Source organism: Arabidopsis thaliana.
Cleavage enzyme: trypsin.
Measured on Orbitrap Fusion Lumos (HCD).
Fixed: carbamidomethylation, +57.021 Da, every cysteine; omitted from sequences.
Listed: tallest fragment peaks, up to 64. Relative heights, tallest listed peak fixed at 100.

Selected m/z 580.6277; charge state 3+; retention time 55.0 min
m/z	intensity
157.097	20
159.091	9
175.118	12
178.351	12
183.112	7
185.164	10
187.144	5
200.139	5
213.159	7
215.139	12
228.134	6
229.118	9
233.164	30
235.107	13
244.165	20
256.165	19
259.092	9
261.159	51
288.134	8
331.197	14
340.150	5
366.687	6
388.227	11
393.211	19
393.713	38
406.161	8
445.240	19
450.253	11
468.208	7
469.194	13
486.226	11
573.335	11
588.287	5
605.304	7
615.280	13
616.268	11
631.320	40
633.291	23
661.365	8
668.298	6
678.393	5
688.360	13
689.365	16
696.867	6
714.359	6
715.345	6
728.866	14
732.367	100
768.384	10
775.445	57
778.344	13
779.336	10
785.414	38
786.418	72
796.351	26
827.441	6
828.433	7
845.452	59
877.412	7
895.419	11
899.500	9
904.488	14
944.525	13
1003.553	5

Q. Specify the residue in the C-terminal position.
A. That is lysine (K).

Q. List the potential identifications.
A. QVEEFYVITWNSPK, probability 99%

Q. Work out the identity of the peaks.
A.
ion	m/z
y2	244.165
y3	331.197
y4	445.240
y5	631.320
y6	732.367
y6++	366.687
y7	845.452
y8	944.525
b2	228.134
b5	633.291
b6	796.351
b7	895.419
y3-H2O++	157.097
y6-H2O	714.359
y6-NH3	715.345
y7-H2O	827.441
b3-NH3	340.150
b4-H2O	468.208
b4-NH3	469.194
b5-H2O	615.280
b6-H2O	778.344
b7-H2O	877.412
a2	200.139
internal VI-CO	185.164
internal IT-CO	187.144
internal VI	213.159
internal IT	215.139
internal VE	229.118
internal EE	259.092
internal TW	288.134
internal EEF	406.161
Imm-W	159.091

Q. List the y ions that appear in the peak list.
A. y2, y3, y4, y5, y6, y7 and y8.